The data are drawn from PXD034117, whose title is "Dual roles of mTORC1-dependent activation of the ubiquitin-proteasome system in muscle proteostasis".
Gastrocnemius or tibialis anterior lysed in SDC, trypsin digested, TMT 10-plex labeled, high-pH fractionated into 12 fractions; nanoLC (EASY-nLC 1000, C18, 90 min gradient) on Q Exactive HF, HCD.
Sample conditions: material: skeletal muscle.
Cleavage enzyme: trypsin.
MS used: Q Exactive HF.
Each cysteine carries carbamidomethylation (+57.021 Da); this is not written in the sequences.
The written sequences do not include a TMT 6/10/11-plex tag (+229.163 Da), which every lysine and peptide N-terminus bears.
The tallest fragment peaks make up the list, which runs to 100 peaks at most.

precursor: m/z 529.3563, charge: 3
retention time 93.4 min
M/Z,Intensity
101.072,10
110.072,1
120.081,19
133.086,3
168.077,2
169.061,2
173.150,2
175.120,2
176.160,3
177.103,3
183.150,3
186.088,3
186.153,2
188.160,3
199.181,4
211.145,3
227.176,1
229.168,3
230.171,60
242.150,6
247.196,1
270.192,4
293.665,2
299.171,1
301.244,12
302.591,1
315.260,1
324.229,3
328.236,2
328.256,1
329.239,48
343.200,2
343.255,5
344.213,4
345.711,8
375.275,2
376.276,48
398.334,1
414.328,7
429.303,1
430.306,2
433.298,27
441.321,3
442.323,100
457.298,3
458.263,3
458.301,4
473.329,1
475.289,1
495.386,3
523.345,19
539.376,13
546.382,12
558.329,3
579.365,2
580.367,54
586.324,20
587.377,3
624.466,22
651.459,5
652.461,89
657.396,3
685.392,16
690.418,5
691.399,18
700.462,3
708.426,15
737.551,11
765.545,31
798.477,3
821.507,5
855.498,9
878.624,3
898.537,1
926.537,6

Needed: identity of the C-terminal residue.
Residue: lysine (K).

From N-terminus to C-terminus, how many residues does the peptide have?
The peptide has 10 residues.

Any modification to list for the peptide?
No modifications to list.

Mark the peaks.
mz,ion
376.276,y1 +K
523.345,y2 +F
580.367,y3 +G
708.426,y4 +Q
821.507,y5 +I
329.239,b1 +V
442.323,b2 +I
539.376,b3 +P
652.461,b4 +L
765.545,b5 +I
878.624,b6 +I
690.418,y4-H2O
691.399,y4-NH3
301.244,a1
414.328,a2
624.466,a4
737.551,a5
183.150,int IP-CO
186.088,int QG
199.181,int LI-CO
211.145,int IP
227.176,int LI
242.150,int IQ
299.171,int IQG
324.229,int IPL
101.072,imm. Q
120.081,imm. F
230.171,cleaved tag

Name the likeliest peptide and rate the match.
VIPLIIQGFK - 0.99

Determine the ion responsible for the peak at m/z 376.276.
m/z 376.276 is y1: the last residue (K), charge 1+.